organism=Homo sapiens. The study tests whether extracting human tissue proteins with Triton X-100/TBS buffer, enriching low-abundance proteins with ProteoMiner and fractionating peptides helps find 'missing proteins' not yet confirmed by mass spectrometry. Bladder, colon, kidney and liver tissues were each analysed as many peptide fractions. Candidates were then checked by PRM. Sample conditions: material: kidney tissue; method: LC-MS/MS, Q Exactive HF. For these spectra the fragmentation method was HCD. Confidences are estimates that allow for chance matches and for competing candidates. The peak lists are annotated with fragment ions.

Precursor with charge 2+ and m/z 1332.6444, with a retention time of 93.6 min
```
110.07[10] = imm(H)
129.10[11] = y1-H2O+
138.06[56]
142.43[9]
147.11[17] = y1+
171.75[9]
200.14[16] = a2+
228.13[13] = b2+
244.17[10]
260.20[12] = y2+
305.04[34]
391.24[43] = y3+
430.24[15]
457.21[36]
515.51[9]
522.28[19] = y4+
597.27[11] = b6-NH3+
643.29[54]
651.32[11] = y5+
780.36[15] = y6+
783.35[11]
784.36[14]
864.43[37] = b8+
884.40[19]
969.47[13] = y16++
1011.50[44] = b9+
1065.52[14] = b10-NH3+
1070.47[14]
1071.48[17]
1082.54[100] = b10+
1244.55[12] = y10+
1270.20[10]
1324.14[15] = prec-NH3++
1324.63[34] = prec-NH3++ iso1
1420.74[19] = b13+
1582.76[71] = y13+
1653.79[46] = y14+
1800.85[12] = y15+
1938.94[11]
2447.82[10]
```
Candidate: NITNNGIHFAPLQTFTDEEMMIK [99%]
Modified residues: none
Calculated monoisotopic mass: 2663.2724 Da
Backbone bonds with an ion: 12 of 22
Protein: Short/branched chain specific acyl-CoA dehydrogenase, mitochondrial (ACADSB, P45954)
Position in protein: 43-65
Protein's organism: Homo sapiens
Residues whose order the peaks leave open: N1-I2, T3-I7, P11-Q13, T14-D17